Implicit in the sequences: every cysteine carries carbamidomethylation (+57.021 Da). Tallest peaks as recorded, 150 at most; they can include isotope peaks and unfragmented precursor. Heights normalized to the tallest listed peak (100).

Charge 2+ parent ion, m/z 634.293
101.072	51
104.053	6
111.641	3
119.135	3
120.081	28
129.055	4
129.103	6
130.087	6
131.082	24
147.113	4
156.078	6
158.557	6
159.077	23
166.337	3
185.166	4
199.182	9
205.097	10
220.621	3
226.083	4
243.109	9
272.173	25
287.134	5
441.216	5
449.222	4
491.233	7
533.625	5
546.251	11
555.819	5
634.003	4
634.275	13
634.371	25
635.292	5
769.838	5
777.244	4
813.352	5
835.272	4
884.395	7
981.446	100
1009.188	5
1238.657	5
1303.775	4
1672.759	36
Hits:
* SAQPAWDAYMK, probability 99%
PTMs: none; Formula: C57H82N14O17S; Intensity explained: 52%; Backbone bonds with an ion: 6 of 10; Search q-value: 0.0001; Protein: Penicillin-binding protein 1A (mrcA, P02918); Position in protein: 772-782; Species: Escherichia coli; Order not fixed by the main ion series: S1-A2, W6-A8, Y9-M10
Peak labels: y8 = 981.446, imm(Q) = 101.072, a2 = 131.082, b2 = 159.077, y9-H2O²⁺ = 546.251, y8²⁺ = 491.233, y7 = 884.395, y1-NH3 = 130.087, imm(M) = 104.053, y1-H2O = 129.103, b3 = 287.134, y6 = 813.352, y3 = 441.216, y1 = 147.113

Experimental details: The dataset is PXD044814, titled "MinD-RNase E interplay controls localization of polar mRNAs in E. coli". Species of origin: Escherichia coli. Experimental condition: strain: chi1488 (minicell-producing); material: minicells (cell poles); extract: anti-GFP pull-down of MS2-GFP-bound RNA, on-bead tryptic digest. The digestion used trypsin. Spectrometer: Q Exactive Plus. Fragment m/z values are singly charged equivalents where a charge could be assigned, and as recorded otherwise.